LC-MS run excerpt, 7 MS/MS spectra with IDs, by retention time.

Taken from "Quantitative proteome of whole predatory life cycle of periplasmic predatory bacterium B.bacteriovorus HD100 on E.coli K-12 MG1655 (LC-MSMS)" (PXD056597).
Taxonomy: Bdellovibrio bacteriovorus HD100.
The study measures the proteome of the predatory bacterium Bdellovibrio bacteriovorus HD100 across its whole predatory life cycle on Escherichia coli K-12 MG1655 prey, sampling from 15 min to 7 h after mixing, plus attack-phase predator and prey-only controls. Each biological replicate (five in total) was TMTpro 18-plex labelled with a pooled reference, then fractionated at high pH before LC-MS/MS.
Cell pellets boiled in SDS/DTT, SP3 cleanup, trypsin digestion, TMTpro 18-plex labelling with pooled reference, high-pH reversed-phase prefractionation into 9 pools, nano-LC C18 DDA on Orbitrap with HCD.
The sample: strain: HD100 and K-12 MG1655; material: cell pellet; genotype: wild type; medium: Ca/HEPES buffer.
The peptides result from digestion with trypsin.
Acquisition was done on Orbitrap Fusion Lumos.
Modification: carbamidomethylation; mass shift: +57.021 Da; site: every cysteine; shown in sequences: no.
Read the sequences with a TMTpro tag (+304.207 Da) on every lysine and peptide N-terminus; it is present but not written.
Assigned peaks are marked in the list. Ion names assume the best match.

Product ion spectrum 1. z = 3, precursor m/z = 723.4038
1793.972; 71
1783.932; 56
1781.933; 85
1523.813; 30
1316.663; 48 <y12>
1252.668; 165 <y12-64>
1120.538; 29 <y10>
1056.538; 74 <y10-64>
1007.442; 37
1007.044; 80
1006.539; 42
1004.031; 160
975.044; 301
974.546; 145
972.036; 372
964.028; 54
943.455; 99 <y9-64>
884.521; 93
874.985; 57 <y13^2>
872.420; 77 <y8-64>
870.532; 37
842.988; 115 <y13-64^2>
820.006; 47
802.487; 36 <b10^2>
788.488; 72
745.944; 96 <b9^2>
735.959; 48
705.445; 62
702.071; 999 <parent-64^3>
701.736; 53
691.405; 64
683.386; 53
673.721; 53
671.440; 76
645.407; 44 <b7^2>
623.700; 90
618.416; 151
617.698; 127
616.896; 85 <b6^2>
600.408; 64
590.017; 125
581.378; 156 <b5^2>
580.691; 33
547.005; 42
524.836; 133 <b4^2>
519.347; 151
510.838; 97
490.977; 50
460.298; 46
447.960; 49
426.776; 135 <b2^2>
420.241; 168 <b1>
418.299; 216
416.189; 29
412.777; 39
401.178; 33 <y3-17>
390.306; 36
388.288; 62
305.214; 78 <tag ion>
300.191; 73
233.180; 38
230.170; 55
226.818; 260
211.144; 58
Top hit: DKPVLAGNSIM(ox)QDR (confidence 0.99)

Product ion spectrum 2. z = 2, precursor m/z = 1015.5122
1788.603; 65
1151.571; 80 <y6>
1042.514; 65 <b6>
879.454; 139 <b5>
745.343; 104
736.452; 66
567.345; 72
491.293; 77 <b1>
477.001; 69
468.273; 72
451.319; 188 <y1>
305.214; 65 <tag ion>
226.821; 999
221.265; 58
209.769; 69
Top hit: WTATDYEMNYK (confidence 0.90)

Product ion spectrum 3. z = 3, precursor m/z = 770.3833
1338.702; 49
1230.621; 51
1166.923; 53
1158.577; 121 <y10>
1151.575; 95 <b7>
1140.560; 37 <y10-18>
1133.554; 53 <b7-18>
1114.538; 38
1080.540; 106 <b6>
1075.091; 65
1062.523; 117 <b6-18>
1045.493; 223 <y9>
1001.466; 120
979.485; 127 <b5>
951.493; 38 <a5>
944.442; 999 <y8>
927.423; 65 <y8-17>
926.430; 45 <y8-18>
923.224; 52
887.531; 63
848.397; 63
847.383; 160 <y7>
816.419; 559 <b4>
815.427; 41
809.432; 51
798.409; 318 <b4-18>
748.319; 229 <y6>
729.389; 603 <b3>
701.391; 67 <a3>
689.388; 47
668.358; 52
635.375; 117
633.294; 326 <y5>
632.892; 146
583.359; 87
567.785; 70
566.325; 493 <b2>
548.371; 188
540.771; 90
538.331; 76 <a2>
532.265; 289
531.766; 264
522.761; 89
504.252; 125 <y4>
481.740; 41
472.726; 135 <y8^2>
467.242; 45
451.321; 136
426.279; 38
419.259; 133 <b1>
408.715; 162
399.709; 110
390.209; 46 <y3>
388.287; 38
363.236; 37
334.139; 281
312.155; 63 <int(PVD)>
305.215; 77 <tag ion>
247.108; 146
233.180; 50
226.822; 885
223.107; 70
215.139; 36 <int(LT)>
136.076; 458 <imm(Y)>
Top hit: NFYSYTALTPVDENNTR (confidence 0.99)

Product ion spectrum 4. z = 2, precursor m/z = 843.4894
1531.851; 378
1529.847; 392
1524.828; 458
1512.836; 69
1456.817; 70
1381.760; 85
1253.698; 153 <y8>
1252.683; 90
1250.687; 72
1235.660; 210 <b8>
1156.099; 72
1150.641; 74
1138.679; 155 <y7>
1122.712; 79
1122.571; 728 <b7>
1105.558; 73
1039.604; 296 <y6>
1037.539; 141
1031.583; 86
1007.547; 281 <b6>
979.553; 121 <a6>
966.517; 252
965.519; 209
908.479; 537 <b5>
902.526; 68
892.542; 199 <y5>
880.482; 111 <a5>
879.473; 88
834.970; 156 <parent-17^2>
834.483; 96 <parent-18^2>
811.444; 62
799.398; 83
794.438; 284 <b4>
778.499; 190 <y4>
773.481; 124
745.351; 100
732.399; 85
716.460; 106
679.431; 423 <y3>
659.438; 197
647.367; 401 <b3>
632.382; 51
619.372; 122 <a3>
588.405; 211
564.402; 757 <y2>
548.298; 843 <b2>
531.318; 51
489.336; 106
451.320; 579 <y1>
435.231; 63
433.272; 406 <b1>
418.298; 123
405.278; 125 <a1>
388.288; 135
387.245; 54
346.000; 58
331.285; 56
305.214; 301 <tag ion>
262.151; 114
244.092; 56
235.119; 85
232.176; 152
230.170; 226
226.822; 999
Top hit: QDVFNVDLK (confidence 0.99)

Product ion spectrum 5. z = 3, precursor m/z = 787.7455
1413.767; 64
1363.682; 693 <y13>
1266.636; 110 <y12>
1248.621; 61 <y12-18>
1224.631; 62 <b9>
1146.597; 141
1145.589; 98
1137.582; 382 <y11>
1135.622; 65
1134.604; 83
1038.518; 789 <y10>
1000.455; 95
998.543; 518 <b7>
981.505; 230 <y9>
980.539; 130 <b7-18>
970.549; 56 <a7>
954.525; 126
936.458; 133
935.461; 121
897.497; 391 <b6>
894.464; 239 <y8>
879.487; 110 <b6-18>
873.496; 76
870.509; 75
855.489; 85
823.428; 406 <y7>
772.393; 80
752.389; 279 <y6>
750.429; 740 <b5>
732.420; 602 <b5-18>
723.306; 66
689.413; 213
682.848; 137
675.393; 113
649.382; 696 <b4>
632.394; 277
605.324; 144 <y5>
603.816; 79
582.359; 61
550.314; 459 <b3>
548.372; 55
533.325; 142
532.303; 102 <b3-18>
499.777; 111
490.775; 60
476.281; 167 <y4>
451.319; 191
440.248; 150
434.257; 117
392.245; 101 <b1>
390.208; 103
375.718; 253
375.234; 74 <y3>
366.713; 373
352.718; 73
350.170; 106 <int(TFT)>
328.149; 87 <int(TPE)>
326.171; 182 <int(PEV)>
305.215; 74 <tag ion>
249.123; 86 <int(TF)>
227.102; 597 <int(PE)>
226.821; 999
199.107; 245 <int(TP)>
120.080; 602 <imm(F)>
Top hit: SGTVTFTPEVGSAAFETSLR (confidence 0.99)

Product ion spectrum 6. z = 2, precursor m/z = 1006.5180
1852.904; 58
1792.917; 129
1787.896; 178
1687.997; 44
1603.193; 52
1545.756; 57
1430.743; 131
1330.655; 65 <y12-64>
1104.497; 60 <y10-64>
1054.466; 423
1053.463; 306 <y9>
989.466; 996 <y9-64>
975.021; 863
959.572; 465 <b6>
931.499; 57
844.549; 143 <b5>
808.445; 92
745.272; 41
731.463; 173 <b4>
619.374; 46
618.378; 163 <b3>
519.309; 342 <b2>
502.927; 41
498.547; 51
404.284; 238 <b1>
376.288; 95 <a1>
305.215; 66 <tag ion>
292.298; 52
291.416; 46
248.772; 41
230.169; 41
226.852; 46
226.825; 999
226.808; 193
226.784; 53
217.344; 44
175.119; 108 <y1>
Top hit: VDVLLDPGSFVEM(ox)DR (confidence 0.99)

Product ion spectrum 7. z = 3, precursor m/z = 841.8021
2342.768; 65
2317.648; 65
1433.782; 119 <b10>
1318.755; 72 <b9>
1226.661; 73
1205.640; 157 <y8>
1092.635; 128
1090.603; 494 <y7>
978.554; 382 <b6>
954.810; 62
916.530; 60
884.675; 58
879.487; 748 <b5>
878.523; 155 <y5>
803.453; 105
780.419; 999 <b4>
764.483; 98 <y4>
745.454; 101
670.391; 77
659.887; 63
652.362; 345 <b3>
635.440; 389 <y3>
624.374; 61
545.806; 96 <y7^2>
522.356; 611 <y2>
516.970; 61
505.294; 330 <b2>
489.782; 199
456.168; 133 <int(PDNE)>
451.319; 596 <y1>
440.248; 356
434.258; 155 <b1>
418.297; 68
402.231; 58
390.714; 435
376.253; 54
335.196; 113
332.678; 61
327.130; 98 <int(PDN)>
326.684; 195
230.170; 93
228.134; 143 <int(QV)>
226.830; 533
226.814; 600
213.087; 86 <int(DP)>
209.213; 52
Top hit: EAFQVVLNLDPDNELAK (confidence 0.99)